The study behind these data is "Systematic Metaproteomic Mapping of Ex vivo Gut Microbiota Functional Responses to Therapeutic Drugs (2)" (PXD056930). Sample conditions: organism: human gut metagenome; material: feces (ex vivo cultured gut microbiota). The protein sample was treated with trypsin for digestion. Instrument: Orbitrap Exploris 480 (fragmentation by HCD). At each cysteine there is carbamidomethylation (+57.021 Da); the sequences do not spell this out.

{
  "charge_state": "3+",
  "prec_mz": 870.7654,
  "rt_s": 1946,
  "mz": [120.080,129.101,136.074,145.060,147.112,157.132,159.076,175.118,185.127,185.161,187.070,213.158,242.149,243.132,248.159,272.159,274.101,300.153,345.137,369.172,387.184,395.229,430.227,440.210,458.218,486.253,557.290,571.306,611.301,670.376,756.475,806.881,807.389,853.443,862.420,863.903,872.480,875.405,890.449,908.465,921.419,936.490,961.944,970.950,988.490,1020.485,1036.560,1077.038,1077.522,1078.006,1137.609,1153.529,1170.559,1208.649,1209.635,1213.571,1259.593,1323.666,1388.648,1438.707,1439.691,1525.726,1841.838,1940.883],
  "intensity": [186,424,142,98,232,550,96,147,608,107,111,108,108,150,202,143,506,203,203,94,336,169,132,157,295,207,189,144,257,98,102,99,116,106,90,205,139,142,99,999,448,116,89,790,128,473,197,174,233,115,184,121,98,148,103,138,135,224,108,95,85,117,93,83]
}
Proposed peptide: IASGELVVDNSSDDATKPTVSEFTK [0.99]
Molecular formula: C111H180N28O44 | Monoisotopic mass: 2609.2708 Da | Precursor error: +1.4 ppm | Share of listed intensity explained: 78% | Order taken from the database: I1-A2, G4-E5, P18-V20, S21-E22
Peak identities:
120.080,immonium F
129.101,y1-H2O
145.060,SG internal
147.112,y1
157.132,a2
159.076,AS internal
185.127,b2
187.070,GE internal
213.158,LV internal
243.132,EL internal
248.159,y2
272.159,b3
274.101,SGE internal
300.153,GEL internal
345.137,ASGE internal
387.184,SGEL internal
395.229,y3
430.227,a5
440.210,b5-H2O
458.218,b5
571.306,b6
611.301,y5
670.376,b7
806.881,y15²⁺
807.389,y15²⁺ 13C
863.903,y16²⁺
890.449,y8-H2O
908.465,y8
921.419,y17²⁺
961.944,y18-H2O²⁺
970.950,y18²⁺
1020.485,y19²⁺
1036.560,y9
1077.038,y20²⁺
1137.609,y10
1208.649,y11
1213.571,y23²⁺
1323.666,y12
1438.707,y13
1525.726,y14
1841.838,y17
1940.883,y18